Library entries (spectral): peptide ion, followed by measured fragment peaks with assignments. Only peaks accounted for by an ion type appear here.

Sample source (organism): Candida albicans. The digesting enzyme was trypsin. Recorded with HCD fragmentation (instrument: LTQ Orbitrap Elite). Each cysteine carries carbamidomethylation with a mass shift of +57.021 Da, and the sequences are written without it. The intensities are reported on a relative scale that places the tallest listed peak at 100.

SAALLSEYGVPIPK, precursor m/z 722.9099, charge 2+
129.1031|12(y1-H2O) 130.0871|4(y1-NH3) 131.0824|15(a2)
136.0766|8(imm Y) 147.1137|11(y1) 157.1346|7(int AL-CO)
159.0774|48(b2) 173.1296|2(int LS-CO) 183.1505|10(int PI-CO)
185.1296|9(int AL) 199.1816|4(int LL-CO) 201.1248|5(int LS)
211.1456|7(int PI) 212.1039|2(b3-H2O) 217.0833|2(int SE)
226.1563|10(y2-H2O) 227.1402|3(y2-NH3) 227.1774|3(int LL)
230.1149|95(b3) 244.1670|100(y2) 254.1515|6(int GVP)
256.1671|4(int AAL) 315.2046|15(a4) 325.1890|7(b4-H2O)
343.1999|30(b4) 357.2532|2(y3) 367.2369|3(int GVPI)
428.2896|3(a5) 437.1698|5(int SEYG) 438.2761|3(b5-H2O)
454.3054|49(y4) 456.2835|5(b5) 553.3774|3(y5)
610.3960|9(y6) 773.4614|13(y7) 902.5052|8(y8)
989.5354|33(y9) 1102.6215|16(y10) 1215.7130|3(y11)
Probability: 0.99